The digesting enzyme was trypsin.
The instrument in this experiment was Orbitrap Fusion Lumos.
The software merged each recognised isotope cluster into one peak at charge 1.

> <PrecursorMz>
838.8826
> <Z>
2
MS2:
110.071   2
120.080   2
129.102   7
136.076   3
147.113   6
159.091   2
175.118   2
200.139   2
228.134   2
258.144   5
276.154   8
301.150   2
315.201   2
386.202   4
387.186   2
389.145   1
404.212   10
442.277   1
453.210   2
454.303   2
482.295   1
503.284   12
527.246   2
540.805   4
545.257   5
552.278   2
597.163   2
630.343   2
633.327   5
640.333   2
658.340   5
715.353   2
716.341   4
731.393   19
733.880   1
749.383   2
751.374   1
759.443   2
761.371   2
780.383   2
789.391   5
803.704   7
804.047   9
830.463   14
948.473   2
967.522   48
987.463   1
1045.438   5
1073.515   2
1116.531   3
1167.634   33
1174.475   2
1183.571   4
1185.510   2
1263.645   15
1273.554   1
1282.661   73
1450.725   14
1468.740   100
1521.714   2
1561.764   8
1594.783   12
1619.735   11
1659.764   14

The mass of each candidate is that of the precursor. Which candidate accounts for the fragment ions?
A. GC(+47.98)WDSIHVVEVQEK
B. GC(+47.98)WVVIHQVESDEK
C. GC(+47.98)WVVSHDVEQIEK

A: GC(+47.98)WDSIHVVEVQEK. For the b and y ions, the match counts are 16 for A, 5 for B and 5 for C.

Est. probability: 0.90
Ions assigned: 1468.740 -> y12, 1282.661 -> y11, 967.522 -> y8, 1167.634 -> y10, 731.393 -> y6, 830.463 -> y7, 1450.725 -> y12-18, 503.284 -> y4, 1619.735 -> y13, 404.212 -> y3, 276.154 -> y2, 129.102 -> y1-18, 147.113 -> y1, 258.144 -> y2-18, 1045.438 -> b9, 633.327 -> y11-17^2, 540.805 -> y9^2, 386.202 -> y3-18, 110.071 -> imm. H, 159.091 -> imm. W, 597.163 -> b5, 387.186 -> y3-17, 228.134 -> internal VQ, 453.210 -> internal DSIH, 1174.475 -> b10, 200.139 -> internal VQ-28, 389.145 -> internal WDS, 1273.554 -> b11